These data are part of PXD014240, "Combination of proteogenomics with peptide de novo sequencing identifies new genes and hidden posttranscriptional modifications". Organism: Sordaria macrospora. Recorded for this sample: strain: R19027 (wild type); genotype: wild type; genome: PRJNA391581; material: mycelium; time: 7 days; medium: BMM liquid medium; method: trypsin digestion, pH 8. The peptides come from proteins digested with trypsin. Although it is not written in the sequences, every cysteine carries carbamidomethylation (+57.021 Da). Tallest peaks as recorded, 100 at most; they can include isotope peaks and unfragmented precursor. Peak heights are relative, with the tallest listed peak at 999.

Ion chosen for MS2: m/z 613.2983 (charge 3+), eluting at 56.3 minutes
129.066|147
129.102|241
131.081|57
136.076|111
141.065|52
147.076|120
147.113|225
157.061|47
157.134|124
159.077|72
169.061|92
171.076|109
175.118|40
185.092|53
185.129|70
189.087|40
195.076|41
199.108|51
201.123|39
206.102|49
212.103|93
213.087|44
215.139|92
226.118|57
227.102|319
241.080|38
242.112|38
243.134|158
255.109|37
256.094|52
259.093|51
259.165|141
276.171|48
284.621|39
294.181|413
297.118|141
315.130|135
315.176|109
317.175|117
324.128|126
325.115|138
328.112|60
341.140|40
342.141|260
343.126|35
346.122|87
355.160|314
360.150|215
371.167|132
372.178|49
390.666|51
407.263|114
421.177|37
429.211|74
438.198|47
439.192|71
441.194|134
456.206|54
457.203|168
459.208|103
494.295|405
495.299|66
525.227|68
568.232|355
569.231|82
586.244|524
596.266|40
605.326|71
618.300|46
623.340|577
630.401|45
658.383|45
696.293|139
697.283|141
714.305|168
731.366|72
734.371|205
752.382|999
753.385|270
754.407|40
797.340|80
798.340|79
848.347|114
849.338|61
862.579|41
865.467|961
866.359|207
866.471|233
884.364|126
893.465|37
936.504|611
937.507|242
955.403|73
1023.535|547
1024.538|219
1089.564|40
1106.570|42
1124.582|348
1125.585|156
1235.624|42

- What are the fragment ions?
  147.113 is y1, 294.181 is y2, 407.263 is y3, 494.295 is y4, 623.340 is y5, 752.382 is y6, 865.467 is y7, 936.504 is y8, 1023.535 is y9, 1124.582 is y10, 360.150 is b4, 457.203 is b5, 586.244 is b6, 714.305 is b7, 129.102 is y1-H2O, 276.171 is y2-H2O, 605.326 is y5-H2O, 734.371 is y6-H2O, 1106.570 is y10-H2O, 1235.624 is y11-NH3, 169.061 is b2-NH3, 255.109 is b3-H2O, 256.094 is b3-NH3, 342.141 is b4-H2O, 343.126 is b4-NH3, 439.192 is b5-H2O, 568.232 is b6-H2O, 696.293 is b7-H2O, 697.283 is b7-NH3, 797.340 is b8-H2O, 955.403 is b10-H2O, 429.211 is a5, 131.081 is internal SA-CO, 141.065 is internal SA-H2O, 157.134 is internal AL-CO, 159.077 is internal SA, 171.076 is internal TS-H2O, 185.092 is internal SP, 185.129 is internal AL, 189.087 is internal TS, 199.108 is internal PE-CO, 201.123 is internal SL, 215.139 is internal LE-CO, 227.102 is internal PE, 241.080 is internal EE-H2O, 243.134 is internal LE, 259.093 is internal EE, 328.112 is internal EES-H2O, 346.122 is internal EES, 355.160 is internal PEQ, 372.178 is internal LEE, 456.206 is internal PEQT, 459.208 is internal LEES, 495.299 is y4 13C, 569.231 is b6-H2O 13C, 753.385 is y6 13C, 798.340 is b8-H2O 13C, 866.471 is y7 13C, 937.507 is y8 13C, 1024.538 is y9 13C, 1125.585 is y10 13C

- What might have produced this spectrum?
  #1 QGSSPEQTSALEESLFK (99%)

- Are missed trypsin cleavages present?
  None present.